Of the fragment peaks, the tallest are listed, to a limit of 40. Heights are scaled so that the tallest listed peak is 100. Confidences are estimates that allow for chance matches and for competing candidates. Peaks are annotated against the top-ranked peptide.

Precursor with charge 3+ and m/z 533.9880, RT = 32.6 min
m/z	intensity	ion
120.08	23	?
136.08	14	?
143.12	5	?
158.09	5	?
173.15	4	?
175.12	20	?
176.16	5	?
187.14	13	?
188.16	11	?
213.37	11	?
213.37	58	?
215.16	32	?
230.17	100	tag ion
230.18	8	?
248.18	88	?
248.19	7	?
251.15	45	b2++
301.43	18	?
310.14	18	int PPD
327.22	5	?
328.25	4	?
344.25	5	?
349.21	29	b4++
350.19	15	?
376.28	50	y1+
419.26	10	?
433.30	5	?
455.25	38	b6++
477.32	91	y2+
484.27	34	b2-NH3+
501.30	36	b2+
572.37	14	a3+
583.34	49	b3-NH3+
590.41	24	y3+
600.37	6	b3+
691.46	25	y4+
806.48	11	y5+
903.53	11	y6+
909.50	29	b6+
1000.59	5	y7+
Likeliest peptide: (+229.16)-RDVPPDTITK(+229.16) (secure, 99%)
PTMs: a TMT 6/10/11-plex tag on the N-terminus and a TMT 6/10/11-plex tag on K10
Chemical formula: C65[13C]8H124N16[15N]2O21
Calculated mass: 1598.9398 Da
Precursor error: +1.5 ppm
Explained intensity: 63%
Cleavages seen: 8 of 9
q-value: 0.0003
Source protein: Leucine-rich repeat-containing protein 7 (Lrrc7, Q80TE7)
Residues: 1315-1324
Protein's organism: Mus musculus

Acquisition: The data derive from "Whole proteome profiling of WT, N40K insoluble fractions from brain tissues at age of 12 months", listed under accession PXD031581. Biological source: Mus musculus. Experimental condition: run type: fraction series; material: hippocampus; time: 12 months of age; extract: RIPA-insoluble fraction (8 M urea, 2% SDS); tmt mix: wild type and N40K transgenic; fraction: 34. The protein sample was treated with trypsin for digestion. Peptides were fragmented with HCD and the spectra were recorded on Q Exactive HF.